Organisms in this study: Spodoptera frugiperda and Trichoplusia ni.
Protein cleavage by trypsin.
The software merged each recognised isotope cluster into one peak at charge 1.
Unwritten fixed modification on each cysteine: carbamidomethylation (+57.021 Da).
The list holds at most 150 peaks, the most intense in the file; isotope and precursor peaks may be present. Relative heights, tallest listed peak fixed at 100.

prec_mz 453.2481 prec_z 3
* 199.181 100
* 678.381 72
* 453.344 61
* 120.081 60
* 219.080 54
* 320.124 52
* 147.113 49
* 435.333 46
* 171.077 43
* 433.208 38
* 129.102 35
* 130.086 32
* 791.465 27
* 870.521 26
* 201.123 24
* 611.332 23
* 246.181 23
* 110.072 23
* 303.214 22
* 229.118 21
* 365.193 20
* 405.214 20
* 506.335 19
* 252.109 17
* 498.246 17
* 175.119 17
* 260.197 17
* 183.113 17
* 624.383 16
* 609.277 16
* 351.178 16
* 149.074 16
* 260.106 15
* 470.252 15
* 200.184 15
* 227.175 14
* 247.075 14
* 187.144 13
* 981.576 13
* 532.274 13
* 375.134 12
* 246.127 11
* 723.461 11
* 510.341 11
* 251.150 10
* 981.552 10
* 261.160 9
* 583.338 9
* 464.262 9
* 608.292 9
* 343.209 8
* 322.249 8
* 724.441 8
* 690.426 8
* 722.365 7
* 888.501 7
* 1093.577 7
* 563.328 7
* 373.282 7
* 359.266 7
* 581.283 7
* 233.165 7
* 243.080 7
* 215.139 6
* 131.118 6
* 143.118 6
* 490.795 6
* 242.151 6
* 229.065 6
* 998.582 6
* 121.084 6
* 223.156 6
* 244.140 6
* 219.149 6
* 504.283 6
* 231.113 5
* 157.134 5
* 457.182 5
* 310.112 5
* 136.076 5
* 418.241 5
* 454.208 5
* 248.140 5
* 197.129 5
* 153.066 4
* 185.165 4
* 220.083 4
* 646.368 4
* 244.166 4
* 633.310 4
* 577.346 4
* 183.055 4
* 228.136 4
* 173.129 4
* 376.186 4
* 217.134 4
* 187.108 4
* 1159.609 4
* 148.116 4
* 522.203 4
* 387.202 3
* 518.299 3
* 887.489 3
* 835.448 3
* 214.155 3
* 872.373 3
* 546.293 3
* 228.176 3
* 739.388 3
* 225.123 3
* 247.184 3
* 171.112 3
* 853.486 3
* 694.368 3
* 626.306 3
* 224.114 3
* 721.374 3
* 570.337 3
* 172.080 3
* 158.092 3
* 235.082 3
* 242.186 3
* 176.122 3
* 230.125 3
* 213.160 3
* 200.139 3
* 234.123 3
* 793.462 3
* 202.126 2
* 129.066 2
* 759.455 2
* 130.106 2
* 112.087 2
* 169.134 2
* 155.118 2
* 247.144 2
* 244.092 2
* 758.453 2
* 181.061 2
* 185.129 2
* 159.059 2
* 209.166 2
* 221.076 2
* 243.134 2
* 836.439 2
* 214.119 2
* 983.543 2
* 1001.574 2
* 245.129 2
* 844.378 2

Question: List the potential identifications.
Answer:
- IDMQFVNHIIK - 0.99

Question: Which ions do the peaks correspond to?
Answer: 147.113 = y1 | 260.197 = y2 | 373.282 = y3 | 187.144 = y3++ | 510.341 = y4 | 624.383 = y5 | 870.521 = y7 | 998.582 = y8 | 229.118 = b2 | 129.102 = y1-H2O | 130.086 = y1-NH3 | 242.186 = y2-H2O | 853.486 = y7-NH3 | 981.552 = y8-NH3 | 201.123 = a2 | 351.178 = int VNH | 365.193 = int NHI | 375.134 = int DMQ | 464.262 = int VNHI | 498.246 = int FVNH | 522.203 = int DMQF | 110.072 = immonium H | 120.081 = immonium F | 121.084 = immonium F isotope | 130.106 = y1-H2O isotope | 148.116 = y1 isotope | 202.126 = a2 isotope

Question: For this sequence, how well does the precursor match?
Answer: Using the theoretical m/z of 453.2481, one obtains an error of +0.1 ppm.

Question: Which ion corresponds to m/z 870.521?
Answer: At m/z 870.521: y7, corresponding to the last 7 residues (FVNHIIK), charge 1+.

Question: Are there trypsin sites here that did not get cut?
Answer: Missed sites: 0.

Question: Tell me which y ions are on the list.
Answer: y1, y2, y3, y4, y5, y7 and y8.